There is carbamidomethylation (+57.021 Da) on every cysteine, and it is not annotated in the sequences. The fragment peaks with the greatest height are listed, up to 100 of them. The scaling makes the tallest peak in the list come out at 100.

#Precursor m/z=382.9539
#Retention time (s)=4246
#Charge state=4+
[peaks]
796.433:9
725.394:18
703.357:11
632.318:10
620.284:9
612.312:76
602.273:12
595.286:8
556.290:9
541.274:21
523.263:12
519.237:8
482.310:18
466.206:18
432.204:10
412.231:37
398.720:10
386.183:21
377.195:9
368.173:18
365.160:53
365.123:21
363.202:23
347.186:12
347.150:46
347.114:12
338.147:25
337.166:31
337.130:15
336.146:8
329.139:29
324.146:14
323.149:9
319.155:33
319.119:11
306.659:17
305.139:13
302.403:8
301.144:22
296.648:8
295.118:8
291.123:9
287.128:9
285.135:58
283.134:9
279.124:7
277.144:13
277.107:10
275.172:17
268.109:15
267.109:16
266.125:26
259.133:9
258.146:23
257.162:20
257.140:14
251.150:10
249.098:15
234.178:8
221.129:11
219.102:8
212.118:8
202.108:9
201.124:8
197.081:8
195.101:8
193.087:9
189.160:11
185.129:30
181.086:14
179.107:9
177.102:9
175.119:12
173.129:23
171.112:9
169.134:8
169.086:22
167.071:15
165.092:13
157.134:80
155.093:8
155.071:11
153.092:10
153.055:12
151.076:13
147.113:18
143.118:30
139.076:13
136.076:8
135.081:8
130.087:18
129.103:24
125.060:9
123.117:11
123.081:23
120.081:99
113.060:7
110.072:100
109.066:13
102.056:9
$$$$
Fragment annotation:
147.11 y1 +K
275.17 y2 +Q
412.23 y3 +H
541.27 y4 +E
612.31 y5 +A
306.66 y5++
725.39 y6 +L
363.20 y6++
796.43 y7 +A
398.72 y7++
386.18 b3 +TFH
620.28 b5 +FS
129.10 y1-H2O
130.09 y1-NH3
257.16 y2-H2O
258.15 y2-NH3
523.26 y4-H2O
595.29 y5-NH3
368.17 b3-H2O
602.27 b5-H2O
221.13 a2
338.15 internal AEH
432.20 internal FHF
466.21 internal AEHQ
519.24 internal FHFS
102.06 E immonium
110.07 H immonium
120.08 F immonium
Ranking:
  TFHFSLALAEHQK | near certain
PTMs: none | Chemical formula: C71H105N19O19 | Calculated mass: 1527.7834 Da | Error: +2.0 ppm | Matched intensity: 38% | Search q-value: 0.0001 | Taxon: Homo sapiens

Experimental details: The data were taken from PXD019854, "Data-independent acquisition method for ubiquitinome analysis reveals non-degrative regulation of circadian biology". This one is from Homo sapiens. Sample details: strain: U2OS; material: cells; treatment: MG132 (proteasome inhibitor); dose: 10 µM; time: 4 h; medium: DMEM with 10% fetal bovine serum; extract: diGly (K-ε-GG) antibody enrichment; fraction: pool P1. Proteins were proteolysed with trypsin. Mass spectrometer Q Exactive, fragmentation HCD.